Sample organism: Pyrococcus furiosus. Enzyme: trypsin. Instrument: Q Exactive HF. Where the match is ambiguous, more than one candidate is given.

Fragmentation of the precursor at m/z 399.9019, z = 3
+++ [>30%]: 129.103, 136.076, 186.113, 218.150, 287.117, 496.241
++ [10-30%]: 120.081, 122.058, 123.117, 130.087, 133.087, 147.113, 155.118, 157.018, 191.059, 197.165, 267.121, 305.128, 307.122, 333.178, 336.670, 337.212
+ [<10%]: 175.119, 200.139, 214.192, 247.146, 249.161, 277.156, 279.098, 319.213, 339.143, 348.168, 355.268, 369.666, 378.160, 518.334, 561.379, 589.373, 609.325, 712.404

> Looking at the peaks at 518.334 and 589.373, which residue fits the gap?
Difference 71.039, in line with alanine (A) (residue mass 71.037).

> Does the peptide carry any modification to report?
No, there is none to report.

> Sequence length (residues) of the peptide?
10 residues in total.

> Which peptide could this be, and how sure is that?
KILYALYDAK
Confidence in the match: 99%

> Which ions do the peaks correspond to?
129.103 y1-H2O, 130.087 y1-NH3, 136.076 imm. Y, 147.113 y1, 200.139 y2-H2O, 214.192 a2, 218.150 y2, 333.178 y3, 355.268 b3, 496.241 y4, 518.334 b4, 561.379 a5, 589.373 b5, 609.325 y5

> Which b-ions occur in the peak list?
b3, b4 and b5.

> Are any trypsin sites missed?
Total missed: 1 (after K1).

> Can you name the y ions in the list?
y1, y2, y3, y4 and y5.